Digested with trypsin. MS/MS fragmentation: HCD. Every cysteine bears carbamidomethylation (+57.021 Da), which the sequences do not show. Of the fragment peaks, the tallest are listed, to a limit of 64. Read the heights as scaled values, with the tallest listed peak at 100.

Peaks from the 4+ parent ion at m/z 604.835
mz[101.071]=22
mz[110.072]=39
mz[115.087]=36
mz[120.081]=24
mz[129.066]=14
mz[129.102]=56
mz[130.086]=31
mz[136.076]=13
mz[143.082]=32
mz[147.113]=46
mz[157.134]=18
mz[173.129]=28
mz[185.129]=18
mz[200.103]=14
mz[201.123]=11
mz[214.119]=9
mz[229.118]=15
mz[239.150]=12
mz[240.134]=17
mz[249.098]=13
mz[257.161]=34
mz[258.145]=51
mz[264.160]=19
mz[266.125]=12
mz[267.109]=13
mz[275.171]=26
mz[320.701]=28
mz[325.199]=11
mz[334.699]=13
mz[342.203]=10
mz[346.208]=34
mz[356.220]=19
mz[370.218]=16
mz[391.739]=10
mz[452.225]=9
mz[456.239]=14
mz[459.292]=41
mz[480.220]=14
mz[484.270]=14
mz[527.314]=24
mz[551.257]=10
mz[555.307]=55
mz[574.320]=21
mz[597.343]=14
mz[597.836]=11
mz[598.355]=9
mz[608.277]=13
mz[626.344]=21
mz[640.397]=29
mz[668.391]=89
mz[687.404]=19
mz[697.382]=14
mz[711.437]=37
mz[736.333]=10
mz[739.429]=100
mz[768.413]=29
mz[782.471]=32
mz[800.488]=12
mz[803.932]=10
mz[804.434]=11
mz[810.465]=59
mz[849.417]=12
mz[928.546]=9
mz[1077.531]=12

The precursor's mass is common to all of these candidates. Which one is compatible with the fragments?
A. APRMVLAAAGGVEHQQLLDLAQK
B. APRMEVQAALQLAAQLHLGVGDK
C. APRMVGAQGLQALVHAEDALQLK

A: APRMVLAAAGGVEHQQLLDLAQK. Looking at matched b and y ions, we get 18 for A, 3 for B and 5 for C.

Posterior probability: 0.99
Matched peaks:
y1 +K	147.113
y2 +Q	275.171
y3 +A	346.208
y4 +L	459.292
y5 +D	574.320
y6 +L	687.404
y7 +L	800.488
y8 +Q	928.546
y14 2+	768.413
y15 2+ +A	803.932
b3 +APR	325.199
b4 +M	456.239
b5 +V	555.307
b6 +L	668.391
b6 2+	334.699
b7 +A	739.429
b7 2+	370.218
b8 +A	810.465
y1-H2O	129.102
y1-NH3	130.086
y2-H2O	257.161
y2-NH3	258.145
y7-H2O	782.471
y7-H2O 2+	391.739
a5	527.314
a6	640.397
a7	711.437
internal AA-CO	115.087
internal AG	129.066
internal AA	143.082
internal LA-CO	157.134
internal LA	185.129
internal AQ	200.103
internal VE-CO	201.123
internal AAA	214.119
internal VE	229.118
internal EH-H2O	249.098
internal HQ	266.125
internal EH	267.109
internal LLD	342.203
internal PRMV	484.270
Q immonium	101.071
H immonium	110.072
y15 2+ M+1	804.434